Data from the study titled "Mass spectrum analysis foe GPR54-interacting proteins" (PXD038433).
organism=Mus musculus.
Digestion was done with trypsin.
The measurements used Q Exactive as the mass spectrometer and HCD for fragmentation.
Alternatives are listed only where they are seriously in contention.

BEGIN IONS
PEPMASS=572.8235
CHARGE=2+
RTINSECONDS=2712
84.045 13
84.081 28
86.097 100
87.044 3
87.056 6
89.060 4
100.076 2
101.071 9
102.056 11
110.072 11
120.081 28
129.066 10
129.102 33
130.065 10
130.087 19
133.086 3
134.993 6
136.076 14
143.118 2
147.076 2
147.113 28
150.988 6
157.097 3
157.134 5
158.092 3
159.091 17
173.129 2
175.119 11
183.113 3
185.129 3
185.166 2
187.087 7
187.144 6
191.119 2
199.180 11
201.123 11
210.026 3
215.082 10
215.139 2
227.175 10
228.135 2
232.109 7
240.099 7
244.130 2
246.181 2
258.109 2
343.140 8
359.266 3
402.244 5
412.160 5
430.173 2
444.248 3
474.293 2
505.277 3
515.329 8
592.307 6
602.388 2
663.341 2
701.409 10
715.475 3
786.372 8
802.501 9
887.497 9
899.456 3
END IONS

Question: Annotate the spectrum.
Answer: y1 +K 147.113, y2 +V 246.181, y3 +L 359.266, y4 +D 474.293, y5 +K 602.388, y6 +L 715.475, y7 +S 802.501, b1 +[+27.9949]-W 215.082, b2 +Q 343.140, b3 +S 430.173, b6 +LKD 786.372, b7 +L 899.456, y1-H2O 129.102, y1-NH3 130.087, b3-H2O 412.160, a1 187.087, internal SL-CO 173.129, internal SL-H2O 183.113, internal SL 201.123, internal KD 244.130, internal SLKD 444.248, imm(Q-NH3) 84.045, imm(K-NH3) 84.081, imm(L/I) 86.097, imm(Q) 101.071, imm(W) 159.091

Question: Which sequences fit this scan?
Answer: [+27.9949]-WQSLKDLVK (strong, 90%)

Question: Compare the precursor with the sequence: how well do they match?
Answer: Error in ppm: +3.2 (calculated m/z 572.8217).